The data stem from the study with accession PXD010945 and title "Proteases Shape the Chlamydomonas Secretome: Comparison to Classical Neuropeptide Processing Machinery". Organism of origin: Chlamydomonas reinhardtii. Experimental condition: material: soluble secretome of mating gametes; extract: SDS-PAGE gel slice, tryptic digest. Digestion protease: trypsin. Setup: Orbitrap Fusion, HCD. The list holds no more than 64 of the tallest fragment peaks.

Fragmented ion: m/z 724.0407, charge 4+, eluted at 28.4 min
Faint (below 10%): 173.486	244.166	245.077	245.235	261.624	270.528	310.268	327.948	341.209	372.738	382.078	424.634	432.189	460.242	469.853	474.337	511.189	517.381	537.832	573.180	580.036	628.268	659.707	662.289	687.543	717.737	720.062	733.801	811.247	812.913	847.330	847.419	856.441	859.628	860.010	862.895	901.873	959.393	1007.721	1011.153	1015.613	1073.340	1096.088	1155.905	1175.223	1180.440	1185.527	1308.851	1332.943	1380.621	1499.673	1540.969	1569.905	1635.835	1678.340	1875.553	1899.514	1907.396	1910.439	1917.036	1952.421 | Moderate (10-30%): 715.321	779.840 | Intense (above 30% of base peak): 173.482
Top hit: KEESEEDEDDEEGEEEEPEEEKPK
How sure: strong, 90%
Modifications: none
Chemical formula: C115H173N27O60
Calculated monoisotopic mass: 2892.1316 Da
Precursor error: +0.7 ppm
Cleavages seen: 7 of 23
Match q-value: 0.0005
Taxon: Chlamydomonas reinhardtii
Residues the ladder does not order: K1-D7, D10-E11, G13-E17, P18-K22, P23-K24
Assignments: y2 244.166 | y12 2+ 715.321 | y13 2+ 779.840 | b7 847.330 | y7 856.441 | y15 2+ 901.873 | y16 2+ 959.393